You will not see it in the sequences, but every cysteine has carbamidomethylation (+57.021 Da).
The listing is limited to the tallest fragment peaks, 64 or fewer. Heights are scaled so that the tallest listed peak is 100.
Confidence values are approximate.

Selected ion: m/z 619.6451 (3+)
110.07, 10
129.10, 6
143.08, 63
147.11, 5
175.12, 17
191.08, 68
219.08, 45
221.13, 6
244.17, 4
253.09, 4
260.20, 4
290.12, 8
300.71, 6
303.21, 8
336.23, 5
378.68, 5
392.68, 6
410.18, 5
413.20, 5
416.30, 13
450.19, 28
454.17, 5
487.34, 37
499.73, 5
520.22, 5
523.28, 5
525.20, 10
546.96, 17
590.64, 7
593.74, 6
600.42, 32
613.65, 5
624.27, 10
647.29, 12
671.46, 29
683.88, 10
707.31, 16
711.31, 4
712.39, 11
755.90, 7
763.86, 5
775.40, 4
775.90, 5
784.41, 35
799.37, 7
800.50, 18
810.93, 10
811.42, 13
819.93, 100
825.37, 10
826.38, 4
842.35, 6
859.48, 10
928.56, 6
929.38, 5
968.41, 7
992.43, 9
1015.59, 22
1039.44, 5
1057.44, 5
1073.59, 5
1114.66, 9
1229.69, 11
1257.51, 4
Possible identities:
  SMAGSGHN[Deamidated]VSQEALAIKR | very high
Modified residues: deamidation on N8 | Chemical formula: C76H129N25O27S | Calculated mass: 1855.9210 Da | Mass error: -4.1 ppm | Precursor neutral mass: 1855.913 Da | Residues whose order the peaks leave open: none
Fragment matches: 110.07 [imm(H)]; 175.12 [y1]; 191.08 [a2]; 219.08 [b2]; 244.17 [y4^2+]; 253.09 [HN[Deamidated] internal]; 290.12 [b3]; 300.71 [y5^2+]; 303.21 [y2]; 336.23 [y6^2+]; 416.30 [y3]; 487.34 [y4]; 523.28 [y15^3+]; 546.96 [y16^3+]; 590.64 [y17^3+]; 593.74 [b12^2+]; 600.42 [y5]; 613.65 [parent-H2O^3+]; 671.46 [y6]; 683.88 [y12^2+]; 712.39 [y13^2+]; 755.90 [y14^2+]; 775.40 [y15-H2O^2+]; 775.90 [y15-NH3^2+]; 784.41 [y15^2+]; 800.50 [y7]; 810.93 [y16-H2O^2+]; 811.42 [y16-NH3^2+]; 819.93 [y16^2+]; 842.35 [b9]; 928.56 [y8]; 929.38 [b10]; 1015.59 [y9]; 1057.44 [b11]; 1114.66 [y10]; 1229.69 [y11]; 1257.51 [b13]

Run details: The sample material stems from Homo sapiens. Proteins were proteolysed with trypsin. Peptides were fragmented with HCD.